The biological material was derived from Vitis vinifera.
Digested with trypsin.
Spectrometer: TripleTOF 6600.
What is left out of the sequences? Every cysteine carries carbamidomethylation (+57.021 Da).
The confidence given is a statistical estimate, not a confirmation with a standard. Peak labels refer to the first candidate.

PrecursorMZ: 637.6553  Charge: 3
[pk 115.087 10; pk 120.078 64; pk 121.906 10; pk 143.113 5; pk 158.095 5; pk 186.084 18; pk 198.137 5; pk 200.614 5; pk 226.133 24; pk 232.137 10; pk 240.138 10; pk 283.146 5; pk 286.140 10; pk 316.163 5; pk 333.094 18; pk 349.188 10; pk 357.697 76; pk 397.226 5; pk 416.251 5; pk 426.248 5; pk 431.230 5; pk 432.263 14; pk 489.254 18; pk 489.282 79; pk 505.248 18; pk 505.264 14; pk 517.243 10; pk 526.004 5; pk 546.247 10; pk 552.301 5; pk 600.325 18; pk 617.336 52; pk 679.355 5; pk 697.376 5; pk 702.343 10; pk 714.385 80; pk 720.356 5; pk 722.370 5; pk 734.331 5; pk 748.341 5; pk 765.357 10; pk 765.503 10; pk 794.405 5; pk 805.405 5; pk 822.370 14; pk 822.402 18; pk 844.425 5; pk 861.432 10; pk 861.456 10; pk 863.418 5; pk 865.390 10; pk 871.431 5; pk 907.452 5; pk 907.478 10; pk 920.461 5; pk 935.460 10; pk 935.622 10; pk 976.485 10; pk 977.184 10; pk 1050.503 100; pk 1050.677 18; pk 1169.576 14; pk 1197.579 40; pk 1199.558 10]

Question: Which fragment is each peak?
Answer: {"a2": 158.095, "b2": 186.084, "y2": 232.137, "int. GID": 286.140, "y3-NH3": 316.163, "y7-NH3++": 349.188, "y7++": 357.697, "y8++": 431.230, "y4": 432.263, "y5": 489.282, "b4": 505.248, "b9-NH3++": 517.243, "int. PYGID": 546.247, "y6-NH3": 600.325, "y6": 617.336, "y7-NH3": 697.376, "y7": 714.385, "b6-NH3": 748.341, "b6": 765.357, "b7": 822.402, "y8-NH3": 844.425, "y8": 861.456, "y15++": 863.418, "a8": 907.478, "y16++": 920.461, "b8": 935.460, "y9": 976.485, "b9": 1050.503, "a10": 1169.576, "b10": 1197.579}

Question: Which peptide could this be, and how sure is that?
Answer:
1. ANYRPYGIDFPQGVTGR, probability 0.99

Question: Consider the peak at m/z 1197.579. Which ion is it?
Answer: m/z 1197.579 is labelled b10, which refers to the first 10 residues (ANYRPYGIDF), charge 1+.